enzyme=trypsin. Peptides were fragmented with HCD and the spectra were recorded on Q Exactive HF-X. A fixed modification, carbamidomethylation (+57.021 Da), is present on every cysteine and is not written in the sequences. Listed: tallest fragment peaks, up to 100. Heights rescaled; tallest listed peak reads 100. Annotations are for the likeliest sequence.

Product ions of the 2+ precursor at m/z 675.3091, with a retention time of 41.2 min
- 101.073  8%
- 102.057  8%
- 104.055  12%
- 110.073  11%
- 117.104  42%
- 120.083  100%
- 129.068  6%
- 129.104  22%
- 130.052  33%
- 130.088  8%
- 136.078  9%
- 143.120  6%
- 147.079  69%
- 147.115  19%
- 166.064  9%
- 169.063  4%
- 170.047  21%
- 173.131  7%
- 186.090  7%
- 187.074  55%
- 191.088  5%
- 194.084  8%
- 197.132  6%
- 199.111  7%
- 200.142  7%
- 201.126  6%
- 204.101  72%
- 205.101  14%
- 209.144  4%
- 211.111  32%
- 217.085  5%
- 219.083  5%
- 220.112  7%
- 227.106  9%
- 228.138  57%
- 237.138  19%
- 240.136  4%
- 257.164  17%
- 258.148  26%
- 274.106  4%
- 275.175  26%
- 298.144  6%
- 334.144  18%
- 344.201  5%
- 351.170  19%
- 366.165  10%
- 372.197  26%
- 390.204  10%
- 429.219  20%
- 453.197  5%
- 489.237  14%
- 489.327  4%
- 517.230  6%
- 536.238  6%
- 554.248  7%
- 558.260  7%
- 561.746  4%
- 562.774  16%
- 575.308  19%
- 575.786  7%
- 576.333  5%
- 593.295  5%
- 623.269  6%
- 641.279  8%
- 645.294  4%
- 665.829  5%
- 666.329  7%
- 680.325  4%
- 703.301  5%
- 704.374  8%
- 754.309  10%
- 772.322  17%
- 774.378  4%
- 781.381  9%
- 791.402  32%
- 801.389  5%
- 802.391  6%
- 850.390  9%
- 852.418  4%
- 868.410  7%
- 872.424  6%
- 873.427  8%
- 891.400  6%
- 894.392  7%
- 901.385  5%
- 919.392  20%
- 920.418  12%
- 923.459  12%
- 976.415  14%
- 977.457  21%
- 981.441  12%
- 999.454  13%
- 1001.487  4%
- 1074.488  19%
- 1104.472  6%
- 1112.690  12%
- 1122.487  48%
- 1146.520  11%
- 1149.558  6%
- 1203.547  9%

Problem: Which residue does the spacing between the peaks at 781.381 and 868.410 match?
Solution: Spacing 87.029 -> serine (S), residue mass 87.032.

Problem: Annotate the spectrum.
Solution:
m/z 120.08: immonium F
m/z 204.10: y2
m/z 147.08: y1
m/z 228.14: b2
m/z 187.07: y2-NH3
m/z 1122.49: y10
m/z 130.05: y1-NH3
m/z 211.11: b2-NH3
m/z 351.17: y3
m/z 334.14: y3-NH3
m/z 205.10: int. FG
m/z 999.45: b9
m/z 981.44: b9-H2O
m/z 104.06: immonium M
m/z 110.07: immonium H
m/z 1146.52: b10
m/z 366.17: int. PMH
m/z 781.38: b7
m/z 1203.55: b11
m/z 641.28: int. PMHSTS
m/z 101.07: immonium Q
m/z 868.41: b8
m/z 200.14: a2
m/z 894.39: y8
m/z 186.09: y2-H2O
m/z 554.25: int. PMHST
m/z 1104.47: y10-H2O
m/z 129.07: y1-H2O
m/z 593.30: b5
m/z 453.20: int. PMHS
m/z 191.09: int. SM-CO
m/z 219.08: int. SM
m/z 680.33: b6
m/z 561.75: y10^2+

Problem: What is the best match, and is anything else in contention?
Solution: VQPMHSTSMFGQ (strong, 90%)

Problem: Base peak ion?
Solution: m/z 120.083 is identified as immonium F, representing the immonium ion of phenylalanine.

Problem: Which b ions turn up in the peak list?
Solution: b2, b5, b6, b7, b8, b9, b10 and b11.